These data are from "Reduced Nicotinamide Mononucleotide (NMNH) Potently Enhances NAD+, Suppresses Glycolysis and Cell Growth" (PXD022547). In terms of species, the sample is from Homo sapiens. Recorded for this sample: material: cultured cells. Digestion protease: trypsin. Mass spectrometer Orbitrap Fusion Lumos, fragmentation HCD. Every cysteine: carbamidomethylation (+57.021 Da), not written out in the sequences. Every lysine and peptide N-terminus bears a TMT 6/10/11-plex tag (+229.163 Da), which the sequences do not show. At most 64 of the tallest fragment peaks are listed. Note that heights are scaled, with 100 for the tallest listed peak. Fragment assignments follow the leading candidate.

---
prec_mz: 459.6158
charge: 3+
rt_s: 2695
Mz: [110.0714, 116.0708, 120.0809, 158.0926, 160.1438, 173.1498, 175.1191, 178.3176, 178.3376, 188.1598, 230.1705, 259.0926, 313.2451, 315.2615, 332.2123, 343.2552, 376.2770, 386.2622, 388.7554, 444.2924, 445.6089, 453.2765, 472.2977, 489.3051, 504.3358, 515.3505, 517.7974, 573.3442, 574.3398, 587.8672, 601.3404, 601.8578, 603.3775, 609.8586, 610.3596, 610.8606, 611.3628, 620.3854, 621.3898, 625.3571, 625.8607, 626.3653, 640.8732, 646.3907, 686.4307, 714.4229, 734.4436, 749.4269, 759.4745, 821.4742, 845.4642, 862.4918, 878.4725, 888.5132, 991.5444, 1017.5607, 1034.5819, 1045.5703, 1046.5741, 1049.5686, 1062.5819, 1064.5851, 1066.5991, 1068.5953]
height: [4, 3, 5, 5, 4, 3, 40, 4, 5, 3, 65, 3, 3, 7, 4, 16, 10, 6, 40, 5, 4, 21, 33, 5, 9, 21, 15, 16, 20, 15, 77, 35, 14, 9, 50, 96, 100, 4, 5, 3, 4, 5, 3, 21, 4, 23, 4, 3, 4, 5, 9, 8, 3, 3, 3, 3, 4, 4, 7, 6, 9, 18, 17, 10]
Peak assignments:
y1-NH3: 158.0926
y1: 175.1191
whole tag: 230.1705
internal-EE: 259.0926
a1: 315.2615
y3(2+): 332.2123
b1: 343.2552
y4(2+): 388.7554
y5(2+): 453.2765
b2: 472.2977
internal-MK: 489.3051
y2-NH3: 515.3505
y6(2+): 517.7974
a3: 573.3442
b3: 601.3404
y3-NH3: 646.3907
a4: 686.4307
b4: 714.4229
y4-NH3: 759.4745
b5: 845.4642
y5-NH3: 888.5132
y6-NH3: 1017.5607
y6: 1034.5819
Putative peptide: LEEIMKR (confidence 90%) or IEEIMKR (confidence 5%)
Chemical formula: C55[13C]8H111N13[15N]2O16S | Precursor error: -0.5 ppm | Explained intensity: 45% | Cleavages seen: 6 of 6 | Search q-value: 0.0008 | Measured neutral mass: 1375.826 Da